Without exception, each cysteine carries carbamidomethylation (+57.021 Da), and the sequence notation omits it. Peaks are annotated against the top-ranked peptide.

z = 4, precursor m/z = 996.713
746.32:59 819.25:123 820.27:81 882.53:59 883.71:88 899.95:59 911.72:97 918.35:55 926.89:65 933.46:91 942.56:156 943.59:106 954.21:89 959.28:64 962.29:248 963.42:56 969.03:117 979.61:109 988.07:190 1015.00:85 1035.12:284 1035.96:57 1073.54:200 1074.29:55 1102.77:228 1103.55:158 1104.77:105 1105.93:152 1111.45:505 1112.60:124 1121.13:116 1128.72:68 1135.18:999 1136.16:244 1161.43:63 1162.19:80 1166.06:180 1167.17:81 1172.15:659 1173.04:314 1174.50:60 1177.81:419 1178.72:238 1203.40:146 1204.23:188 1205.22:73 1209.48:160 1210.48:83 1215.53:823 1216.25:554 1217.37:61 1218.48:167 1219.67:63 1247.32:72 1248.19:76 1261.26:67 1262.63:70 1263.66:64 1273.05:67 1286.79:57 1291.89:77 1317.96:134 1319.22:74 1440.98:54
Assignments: {"y9": 942.56, "y19 2+": 1074.29, "y20 2+": 1102.77, "y23 2+": 1261.26, "y24 2+": 1317.96, "y28 3+": 1035.12, "y30 3+": 1111.45, "y31 3+": 1135.18, "y32 3+": 1177.81, "y33 3+": 1215.53, "b9": 882.53, "b22 2+": 1174.50, "b23 2+": 1218.48, "b28 3+": 1015.00, "y9 isotope": 943.59}
Assignment: LGGILQANDGNCHLDSN[+0.9840]GMYTDSSNKDYPSLSQIAVK 70%
Observed mass: 3982.823 Da

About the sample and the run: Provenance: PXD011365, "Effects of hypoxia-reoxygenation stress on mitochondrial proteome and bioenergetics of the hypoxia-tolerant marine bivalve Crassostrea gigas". Species of origin: Magallana gigas. Sample details: material: gill mitochondria; extract: phosphoprotein-enriched mitochondrial proteins. Cleaved with trypsin. Fragment tolerance: 0.5 m/z.